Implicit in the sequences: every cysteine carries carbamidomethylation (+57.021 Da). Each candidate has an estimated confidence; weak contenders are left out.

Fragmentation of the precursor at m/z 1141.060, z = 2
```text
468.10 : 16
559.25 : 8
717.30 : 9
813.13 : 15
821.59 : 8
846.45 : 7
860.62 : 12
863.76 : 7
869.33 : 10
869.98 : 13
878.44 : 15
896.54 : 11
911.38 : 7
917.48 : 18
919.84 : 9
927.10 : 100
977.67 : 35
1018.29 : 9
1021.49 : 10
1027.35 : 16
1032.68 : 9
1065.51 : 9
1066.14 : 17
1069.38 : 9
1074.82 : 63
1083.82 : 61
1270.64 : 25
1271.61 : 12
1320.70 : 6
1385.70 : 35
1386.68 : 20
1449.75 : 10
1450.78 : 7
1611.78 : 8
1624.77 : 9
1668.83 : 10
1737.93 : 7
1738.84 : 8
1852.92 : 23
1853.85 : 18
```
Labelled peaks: 559.25 y(5); 1385.70 y(14); 1611.78 y(16); 1668.83 y(17); 1852.92 y(19); 927.10 y(19)²⁺; 977.67 y(20)²⁺; 896.54 b(9); 1320.70 b(14); 1449.75 b(15); 1083.82 b(22)²⁺; 1270.64 y(13)-H2O; 1737.93 y(18)-H2O; 1074.82 b(22)-H2O²⁺; 878.44 b(9)-H2O or y(18)²⁺; 1032.68 y(10) or b(11)-H2O; 1386.68 y(14) isotope; 1450.78 b(15) isotope; 1853.85 y(19) isotope
Putative IDs:
  TLLTPSGPEPGAQAEGTDKSDLP [99%]
Modified residues: none
Elemental formula: C97H157N25O38
Theoretical neutral mass: 2280.1121 Da
Explained intensity: 67%
Bonds covered: 9 of 22
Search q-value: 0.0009
Observed mass: 2280.105 Da

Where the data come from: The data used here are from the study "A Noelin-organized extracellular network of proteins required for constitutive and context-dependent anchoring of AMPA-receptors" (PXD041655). Species listed for the study: Mus musculus and Rattus norvegicus. Enzyme: trypsin. The data were collected using CID fragmentation. MS2 resolution: low (0.5 m/z tolerance).